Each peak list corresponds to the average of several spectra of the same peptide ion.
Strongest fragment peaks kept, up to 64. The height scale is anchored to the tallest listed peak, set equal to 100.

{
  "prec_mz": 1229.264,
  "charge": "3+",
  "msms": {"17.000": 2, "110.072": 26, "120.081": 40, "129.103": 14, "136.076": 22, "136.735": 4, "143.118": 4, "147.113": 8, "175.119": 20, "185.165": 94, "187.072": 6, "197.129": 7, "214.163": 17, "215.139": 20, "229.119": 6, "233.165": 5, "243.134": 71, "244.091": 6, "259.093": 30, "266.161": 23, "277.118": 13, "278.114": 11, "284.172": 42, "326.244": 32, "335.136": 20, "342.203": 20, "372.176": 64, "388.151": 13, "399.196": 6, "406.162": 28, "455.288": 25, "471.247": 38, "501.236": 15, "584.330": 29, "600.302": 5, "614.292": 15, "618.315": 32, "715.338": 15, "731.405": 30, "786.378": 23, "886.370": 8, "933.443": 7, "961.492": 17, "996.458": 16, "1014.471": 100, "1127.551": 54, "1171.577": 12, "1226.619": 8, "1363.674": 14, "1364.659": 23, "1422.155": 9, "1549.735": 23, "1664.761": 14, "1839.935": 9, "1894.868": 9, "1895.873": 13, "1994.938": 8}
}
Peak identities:
ion	m/z
y(9)	1014.471
a(2)	185.165
IE internal	243.134
IEE internal	372.176
y(10)	1127.551
y(2)	284.172
imm F	120.081
VIEE internal	471.247
b(3)	326.244
b(6)	731.405
EE internal	259.093
b(5)	584.330
EEF internal	406.162
imm H	110.072
b(4)	455.288
y(14)	1549.735
y(7)	786.378
y(2)-H2O	266.161
y(12) 13C	1364.659
IE-CO internal	215.139
VIE internal	342.203
y(9)-H2O	996.458
y(6)	715.338
y(5)	614.292
y(12)	1363.674
y(15)	1664.761
y(1)-H2O	129.103
EEF-H2O internal	388.151
y(17) 13C	1895.873
EF internal	277.118
y(17)	1894.868
y(11)	1226.619
y(1)	147.113
LD internal	229.119
QD internal	244.091
y(3)	399.196
GE internal	187.072
Candidate: IVIEEFLDGEEASFIVMVDGEHVLPMATSQDHK (prob. 99%)
Calculated mass: 3684.7692 Da
Intensity explained: 81%
Cleavages seen: 17 of 32
Protein's organism: Escherichia coli

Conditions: The sample was obtained from Escherichia coli. Frag. method: HCD.